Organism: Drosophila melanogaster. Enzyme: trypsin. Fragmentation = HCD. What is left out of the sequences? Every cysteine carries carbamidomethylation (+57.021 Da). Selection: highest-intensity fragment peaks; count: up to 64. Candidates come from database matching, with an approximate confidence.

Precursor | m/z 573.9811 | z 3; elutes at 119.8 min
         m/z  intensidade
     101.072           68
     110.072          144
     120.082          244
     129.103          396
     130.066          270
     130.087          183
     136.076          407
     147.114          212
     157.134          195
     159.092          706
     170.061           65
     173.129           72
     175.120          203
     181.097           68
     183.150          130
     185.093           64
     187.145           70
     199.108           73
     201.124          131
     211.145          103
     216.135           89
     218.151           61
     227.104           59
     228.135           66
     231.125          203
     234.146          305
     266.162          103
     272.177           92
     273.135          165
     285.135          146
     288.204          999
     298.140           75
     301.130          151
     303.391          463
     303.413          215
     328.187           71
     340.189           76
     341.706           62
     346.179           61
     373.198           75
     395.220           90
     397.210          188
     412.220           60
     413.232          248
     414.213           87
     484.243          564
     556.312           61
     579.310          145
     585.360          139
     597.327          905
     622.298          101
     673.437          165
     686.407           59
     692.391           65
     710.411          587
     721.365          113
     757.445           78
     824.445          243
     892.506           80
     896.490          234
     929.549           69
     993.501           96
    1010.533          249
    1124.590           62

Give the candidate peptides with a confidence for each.
KHFPSINWLISYSK (99%)

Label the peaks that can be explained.
m/z 147.114: y1
m/z 234.146: y2
m/z 397.210: y3
m/z 199.108: y3++
m/z 484.243: y4
m/z 597.327: y5
m/z 896.490: y7
m/z 266.162: b2
m/z 413.232: b3
m/z 824.445: b7
m/z 1010.533: b8
m/z 129.103: y1-H2O
m/z 130.087: y1-NH3
m/z 216.135: y2-H2O
m/z 395.220: b3-H2O
m/z 579.310: b5-H2O
m/z 692.391: b6-H2O
m/z 993.501: b8-NH3
m/z 173.129: int SI-CO
m/z 185.093: int PS
m/z 201.124: int SI
m/z 228.135: int IN
m/z 273.135: int NW-CO
m/z 285.135: int HF
m/z 301.130: int NW
m/z 412.220: int PSIN
m/z 414.213: int INW
m/z 110.072: imm(H)
m/z 120.082: imm(F)
m/z 136.076: imm(Y)
m/z 159.092: imm(W)

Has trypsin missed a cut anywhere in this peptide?
Uncut after K1; total 1.

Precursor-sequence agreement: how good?
The m/z should be 573.9788 in theory, so the error is +4.1 ppm.

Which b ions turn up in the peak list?
b2, b3, b7 and b8.

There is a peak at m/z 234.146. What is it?
At m/z 234.146: y2, corresponding to the last 2 residues (SK), charge 1+.